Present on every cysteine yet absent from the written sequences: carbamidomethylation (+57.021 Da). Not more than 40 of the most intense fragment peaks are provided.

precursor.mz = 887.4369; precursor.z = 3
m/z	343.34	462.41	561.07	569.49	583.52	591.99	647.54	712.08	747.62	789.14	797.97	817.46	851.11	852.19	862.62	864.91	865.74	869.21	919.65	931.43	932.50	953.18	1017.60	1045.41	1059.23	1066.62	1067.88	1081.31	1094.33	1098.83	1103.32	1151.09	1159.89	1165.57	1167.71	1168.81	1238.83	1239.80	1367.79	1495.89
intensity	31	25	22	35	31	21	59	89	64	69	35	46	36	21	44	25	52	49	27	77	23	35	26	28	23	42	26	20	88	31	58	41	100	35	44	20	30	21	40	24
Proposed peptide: [Gln->pyro-Glu]-QSLRYGENPHQEATFYQTALPVK (prob. 90%)
Error: -5.3 ppm; Intensity explained: 70%; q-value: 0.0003; Organism: Bacillus subtilis; Measured neutral mass: 2659.289 Da
Fragment assignments: 343.34 is y3; 583.52 is b10++; 647.54 is b11++; 712.08 is b12++; 747.62 is b13++; 789.14 is b14-H2O++; 797.97 is b14++; 817.46 is b7; 862.62 is b15-H2O++; 865.74 is y15++; 919.65 is y8; 931.43 is b8; 932.50 is b8 M+1; 953.18 is b16++; 1066.62 is y9; 1067.88 is b18++; 1103.32 is b19++; 1159.89 is b20++; 1165.57 is b10; 1167.71 is y10; 1168.81 is y10 M+1; 1238.83 is y11; 1239.80 is y11 M+1; 1367.79 is y12; 1495.89 is y13

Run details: The sample was taken from Bacillus subtilis subsp. subtilis str. 168. Recorded for this sample: strain: 168 trp+; material: cells (intracellular proteins); extract: Lys-C digest; method: LTQ Orbitrap Elite, CID. Fragmentation method: CID. Fragment m/z values are accurate only to about 0.5.